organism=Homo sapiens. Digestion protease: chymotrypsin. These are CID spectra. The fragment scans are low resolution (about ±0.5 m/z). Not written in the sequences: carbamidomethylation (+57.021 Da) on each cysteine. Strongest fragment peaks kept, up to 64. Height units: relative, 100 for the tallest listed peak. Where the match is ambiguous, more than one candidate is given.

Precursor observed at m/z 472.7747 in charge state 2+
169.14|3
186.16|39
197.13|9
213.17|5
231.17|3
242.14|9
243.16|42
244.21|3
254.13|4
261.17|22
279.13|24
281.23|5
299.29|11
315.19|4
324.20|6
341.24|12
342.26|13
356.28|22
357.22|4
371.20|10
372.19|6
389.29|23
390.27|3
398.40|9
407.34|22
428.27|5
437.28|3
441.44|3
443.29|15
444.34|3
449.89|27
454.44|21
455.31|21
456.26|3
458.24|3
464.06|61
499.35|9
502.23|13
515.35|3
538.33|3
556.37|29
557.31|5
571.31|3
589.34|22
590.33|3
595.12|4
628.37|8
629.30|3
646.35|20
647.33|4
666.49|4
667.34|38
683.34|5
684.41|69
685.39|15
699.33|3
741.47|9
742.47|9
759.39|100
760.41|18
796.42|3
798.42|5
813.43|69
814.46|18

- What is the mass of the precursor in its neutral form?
  Subtract 1.00728 from the m/z and multiply the result by 2: 943.535 Da.

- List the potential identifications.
  1. GKLGSLQEL 0.99

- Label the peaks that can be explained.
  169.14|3 [b2-NH3]
186.16|39 [b2]
197.13|9 [unassigned]
213.17|5 [unassigned]
231.17|3 [unassigned]
242.14|9 [unassigned]
243.16|42 [y2-H2O]
244.21|3 [unassigned]
254.13|4 [unassigned]
261.17|22 [y2]
279.13|24 [unassigned]
281.23|5 [b3-H2O]
299.29|11 [b3]
315.19|4 [unassigned]
324.20|6 [unassigned]
341.24|12 [unassigned]
342.26|13 [unassigned]
356.28|22 [b4]
357.22|4 [b4+i]
371.20|10 [y3-H2O]
372.19|6 [unassigned]
389.29|23 [y3]
390.27|3 [y3+i]
398.40|9 [unassigned]
407.34|22 [b8²⁺]
428.27|5 [unassigned]
437.28|3 [unassigned]
441.44|3 [unassigned]
443.29|15 [b5]
444.34|3 [unassigned]
449.89|27 [unassigned]
454.44|21 [unassigned]
455.31|21 [unassigned]
456.26|3 [unassigned]
458.24|3 [unassigned]
464.06|61 [precursor-H2O²⁺]
499.35|9 [unassigned]
502.23|13 [y4]
515.35|3 [unassigned]
538.33|3 [b6-H2O]
556.37|29 [b6]
557.31|5 [b6+i]
571.31|3 [y5-H2O]
589.34|22 [y5]
590.33|3 [y5+i]
595.12|4 [unassigned]
628.37|8 [y6-H2O]
629.30|3 [unassigned]
646.35|20 [y6]
647.33|4 [y6+i]
666.49|4 [b7-H2O]
667.34|38 [unassigned]
683.34|5 [unassigned]
684.41|69 [b7]
685.39|15 [b7+i]
699.33|3 [unassigned]
741.47|9 [y7-H2O]
742.47|9 [unassigned]
759.39|100 [y7]
760.41|18 [y7+i]
796.42|3 [b8-NH3]
798.42|5 [unassigned]
813.43|69 [b8]
814.46|18 [b8+i]

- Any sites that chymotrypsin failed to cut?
  2 found, after L3 and L6.

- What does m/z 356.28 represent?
  m/z 356.28 is assigned as b4, that is, the first 4 residues (GKLG), charge 1+.